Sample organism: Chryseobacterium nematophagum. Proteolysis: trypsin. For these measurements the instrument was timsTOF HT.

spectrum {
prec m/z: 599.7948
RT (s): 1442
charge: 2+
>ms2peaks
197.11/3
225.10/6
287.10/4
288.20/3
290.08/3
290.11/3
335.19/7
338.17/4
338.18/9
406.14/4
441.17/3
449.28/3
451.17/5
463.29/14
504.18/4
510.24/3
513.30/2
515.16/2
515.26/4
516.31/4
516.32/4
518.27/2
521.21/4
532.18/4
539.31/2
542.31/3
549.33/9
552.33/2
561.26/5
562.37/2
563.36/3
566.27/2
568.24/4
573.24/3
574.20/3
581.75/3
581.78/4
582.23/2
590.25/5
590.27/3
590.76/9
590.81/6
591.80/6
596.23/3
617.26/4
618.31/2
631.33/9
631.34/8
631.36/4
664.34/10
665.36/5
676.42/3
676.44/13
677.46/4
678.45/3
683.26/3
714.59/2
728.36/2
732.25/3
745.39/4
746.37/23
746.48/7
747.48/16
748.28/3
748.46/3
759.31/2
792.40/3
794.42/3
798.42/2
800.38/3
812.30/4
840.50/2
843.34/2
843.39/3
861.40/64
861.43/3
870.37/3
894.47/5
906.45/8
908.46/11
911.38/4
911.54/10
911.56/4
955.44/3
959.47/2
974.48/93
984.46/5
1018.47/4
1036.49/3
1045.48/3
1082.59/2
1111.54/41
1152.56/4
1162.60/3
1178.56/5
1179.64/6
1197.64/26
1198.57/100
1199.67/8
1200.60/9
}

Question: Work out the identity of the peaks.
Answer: y2 +LR = 288.20 | y4 +EV = 516.31 | y5 +D = 631.34 | y6 +D = 746.37 | y7 +D = 861.40 | y8 +I = 974.48 | y9 +H = 1111.54 | b2 +SH = 225.10 | b3 +I = 338.18 | b5 +DD = 568.24 | b6 +D = 683.26 | b7 +E = 812.30 | b8 +V = 911.38 | y6-H2O = 728.36 | y7-H2O = 843.39 | a2 = 197.11 | prec = 1198.57

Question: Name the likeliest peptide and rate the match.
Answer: SHIDDDEVLR, probability 0.99

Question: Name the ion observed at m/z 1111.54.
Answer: m/z 1111.54 is y9: the last 9 residues (HIDDDEVLR), charge 1+.

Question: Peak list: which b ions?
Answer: b2, b3, b5, b6, b7 and b8.

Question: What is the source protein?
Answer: Corrinoid adenosyltransferase (D1631_07140, A0A3M7TEJ1), residues 46 to 55 (not unique: other genes encoding it, 1).

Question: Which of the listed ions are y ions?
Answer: y2, y4, y5, y6, y7, y8 and y9.